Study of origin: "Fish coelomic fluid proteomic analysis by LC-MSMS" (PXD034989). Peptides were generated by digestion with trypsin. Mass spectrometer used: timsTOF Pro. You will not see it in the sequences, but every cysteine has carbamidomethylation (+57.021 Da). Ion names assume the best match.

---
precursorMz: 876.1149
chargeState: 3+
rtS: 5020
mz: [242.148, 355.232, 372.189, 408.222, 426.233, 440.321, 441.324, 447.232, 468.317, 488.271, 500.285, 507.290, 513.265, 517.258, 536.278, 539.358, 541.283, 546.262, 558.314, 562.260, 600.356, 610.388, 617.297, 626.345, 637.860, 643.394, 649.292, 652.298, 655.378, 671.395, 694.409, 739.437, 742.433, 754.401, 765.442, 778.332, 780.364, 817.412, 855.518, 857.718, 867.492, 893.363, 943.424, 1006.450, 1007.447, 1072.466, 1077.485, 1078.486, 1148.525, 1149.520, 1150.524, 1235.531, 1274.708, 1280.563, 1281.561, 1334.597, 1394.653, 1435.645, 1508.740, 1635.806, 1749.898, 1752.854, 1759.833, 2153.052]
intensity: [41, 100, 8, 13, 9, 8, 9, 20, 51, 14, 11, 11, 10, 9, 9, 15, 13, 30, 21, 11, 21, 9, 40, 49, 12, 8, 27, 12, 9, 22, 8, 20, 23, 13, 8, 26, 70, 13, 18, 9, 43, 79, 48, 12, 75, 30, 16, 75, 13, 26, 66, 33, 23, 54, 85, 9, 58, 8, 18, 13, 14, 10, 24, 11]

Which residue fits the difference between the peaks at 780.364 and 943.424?
Here the gap is 163.060, a match for tyrosine (Y) with its residue mass of 163.063.

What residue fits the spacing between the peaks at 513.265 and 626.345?
The distance between the peaks is 113.080, which fits the residue mass of leucine or isoleucine (L/I), 113.084.

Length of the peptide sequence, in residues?
23 residues.

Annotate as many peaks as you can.
ion	m/z
b2	242.148
int. LLQ	355.232
int. PAGVT	426.233
b5	513.265
y4	546.262
y5	617.297
b6	626.345
b7	739.437
y6	780.364
b8	867.492
y7	943.424
y8	1072.466
y9	1235.531
b13-H2O	1274.708
y10	1334.597
y11	1435.645
y15	1759.833
y19-H2O	2153.052

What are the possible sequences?
IQDVGLLQPAGVTVYEYYAQENR
Posterior probability: 0.99

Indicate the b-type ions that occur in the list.
b2, b5, b6, b7 and b8.

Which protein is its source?
Complement C3-like (LOC115178882, A0A674EEZ3, Salmo trutta), residues 1452 to 1474.

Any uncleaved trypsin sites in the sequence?
Zero.